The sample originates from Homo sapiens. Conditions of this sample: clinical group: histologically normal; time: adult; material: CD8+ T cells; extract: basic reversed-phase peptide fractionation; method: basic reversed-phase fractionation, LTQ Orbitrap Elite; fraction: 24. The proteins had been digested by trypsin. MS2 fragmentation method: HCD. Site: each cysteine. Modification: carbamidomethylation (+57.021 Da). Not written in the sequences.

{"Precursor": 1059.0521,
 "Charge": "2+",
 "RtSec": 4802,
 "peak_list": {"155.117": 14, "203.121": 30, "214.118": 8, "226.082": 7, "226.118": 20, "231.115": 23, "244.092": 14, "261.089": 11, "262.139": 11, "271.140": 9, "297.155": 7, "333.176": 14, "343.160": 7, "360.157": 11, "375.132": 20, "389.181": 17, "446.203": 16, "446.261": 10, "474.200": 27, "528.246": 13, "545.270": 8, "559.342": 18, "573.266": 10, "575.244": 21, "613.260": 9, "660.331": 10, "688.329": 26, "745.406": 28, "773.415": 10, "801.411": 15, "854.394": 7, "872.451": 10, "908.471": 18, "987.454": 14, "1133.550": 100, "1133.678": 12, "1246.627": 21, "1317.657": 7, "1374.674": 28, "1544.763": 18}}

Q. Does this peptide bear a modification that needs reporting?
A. Negative.

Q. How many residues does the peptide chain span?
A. 20 residues.

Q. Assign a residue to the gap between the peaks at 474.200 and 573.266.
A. The peaks are 99.066 apart, matching valine (V) with residue mass 99.068.

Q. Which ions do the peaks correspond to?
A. y2 = 262.139, y3 = 333.176, y4 = 446.261, y5 = 559.342, y7 = 745.406, y8 = 908.471, b2 = 231.115, b3 = 360.157, b4 = 474.200, b5 = 573.266, b6-NH3 = 613.260, a2 = 203.121, a4 = 446.203, a5 = 545.270, NVG internal = 271.140, ENV internal = 343.160, MEN internal = 375.132, PQY internal = 389.181, PQYGE internal = 575.244, PQYGEL internal = 688.329

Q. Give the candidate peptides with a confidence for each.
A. {"VMENVGLGALPQYGELLADK": 0.99}

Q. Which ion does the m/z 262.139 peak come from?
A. m/z 262.139 = y2; the last 2 residues (DK), charge 1+.